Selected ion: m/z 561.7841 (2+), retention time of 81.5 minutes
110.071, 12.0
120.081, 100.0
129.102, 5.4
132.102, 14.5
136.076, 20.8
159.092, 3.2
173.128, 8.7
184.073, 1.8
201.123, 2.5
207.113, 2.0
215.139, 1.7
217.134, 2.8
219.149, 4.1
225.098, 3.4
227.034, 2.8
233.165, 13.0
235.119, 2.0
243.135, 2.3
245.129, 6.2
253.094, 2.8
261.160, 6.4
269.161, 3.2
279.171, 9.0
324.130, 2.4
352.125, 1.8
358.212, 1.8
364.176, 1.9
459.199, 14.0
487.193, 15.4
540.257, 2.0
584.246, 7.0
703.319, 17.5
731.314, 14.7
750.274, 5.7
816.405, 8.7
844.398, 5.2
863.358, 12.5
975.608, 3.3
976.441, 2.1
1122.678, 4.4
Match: YADHPFIFL (confidence 0.99)
Molecular formula: C57H75N11O13; Calculated monoisotopic mass: 1121.5546 Da; Precursor error: -0.8 ppm; Share of listed intensity explained: 77%; Protein match: Serpin H1 (SERPINH1, P50454); Measured neutral mass: 1121.554 Da; Residues the ladder does not order: Y1-H4
Explained peaks: imm(F) 120.08; imm(Y) 136.08; a6 703.32; b4 487.19; b6 731.31; y1 132.10; a4 459.20; imm(H) 110.07; y2 279.17; a7 816.41; b5 584.25; y2-18 261.16; internal-PF 245.13; b7 844.40; internal-DH-28 225.10; internal-DH 253.09; internal-PF-28 217.13; internal-ADH 324.13; a2 207.11; internal-HP 235.12; internal-PFI 358.21

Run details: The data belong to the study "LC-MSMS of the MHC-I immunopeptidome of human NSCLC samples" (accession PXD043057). Sample source (organism): Homo sapiens. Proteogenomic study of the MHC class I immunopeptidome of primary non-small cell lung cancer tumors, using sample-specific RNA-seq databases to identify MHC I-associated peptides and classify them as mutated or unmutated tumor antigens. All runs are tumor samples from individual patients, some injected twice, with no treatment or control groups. Sample conditions: material: lung tumor tissue; clinical group: non-small cell lung carcinoma; extract: MHC class I immunoprecipitation (W6/32), eluted peptides. Enzyme field: none; sample not digested. The peptides were measured on orbitrap.